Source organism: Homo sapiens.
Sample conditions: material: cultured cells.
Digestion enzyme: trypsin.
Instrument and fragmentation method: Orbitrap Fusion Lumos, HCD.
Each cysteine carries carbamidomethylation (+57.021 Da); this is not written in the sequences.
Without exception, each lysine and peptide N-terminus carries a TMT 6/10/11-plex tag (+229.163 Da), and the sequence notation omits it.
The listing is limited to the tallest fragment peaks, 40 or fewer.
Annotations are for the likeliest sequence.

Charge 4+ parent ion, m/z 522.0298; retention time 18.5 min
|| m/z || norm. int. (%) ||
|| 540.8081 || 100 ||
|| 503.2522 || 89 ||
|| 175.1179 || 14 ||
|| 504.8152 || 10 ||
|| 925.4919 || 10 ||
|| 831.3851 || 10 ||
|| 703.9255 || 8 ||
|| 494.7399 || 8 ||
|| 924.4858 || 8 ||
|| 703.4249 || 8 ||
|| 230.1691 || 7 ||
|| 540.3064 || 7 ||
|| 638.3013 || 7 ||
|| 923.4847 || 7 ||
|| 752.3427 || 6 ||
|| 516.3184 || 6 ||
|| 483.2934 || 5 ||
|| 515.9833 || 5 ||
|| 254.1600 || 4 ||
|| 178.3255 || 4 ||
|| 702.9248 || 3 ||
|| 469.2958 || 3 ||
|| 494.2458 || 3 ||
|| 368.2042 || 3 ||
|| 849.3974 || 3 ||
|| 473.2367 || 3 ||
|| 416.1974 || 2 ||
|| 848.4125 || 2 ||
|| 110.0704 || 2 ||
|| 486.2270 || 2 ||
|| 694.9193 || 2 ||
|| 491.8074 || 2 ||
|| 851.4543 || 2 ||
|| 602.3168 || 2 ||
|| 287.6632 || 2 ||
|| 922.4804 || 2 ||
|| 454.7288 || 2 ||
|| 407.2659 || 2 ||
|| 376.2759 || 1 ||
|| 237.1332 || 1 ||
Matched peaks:
| m/z | ion |
|---|---|
| 175.12 | y1 |
| 638.30 | y5 |
| 752.34 | y6 |
| 454.73 | y7++ |
| 503.25 | y8++ |
| 483.29 | b4++ |
| 540.81 | b5++ |
| 494.25 | y8-H2O++ |
| 494.74 | y8-NH3++ |
| 254.16 | internal PR |
| 368.20 | internal PRN |
| 602.32 | internal PRNPH |
| 110.07 | imm H |
| 230.17 | whole tag |
Peptide candidates:
1. YKSQDPRNPHNDR | 99%
Modified residues: only the fixed ones
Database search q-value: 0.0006
Observed mass: 2084.090 Da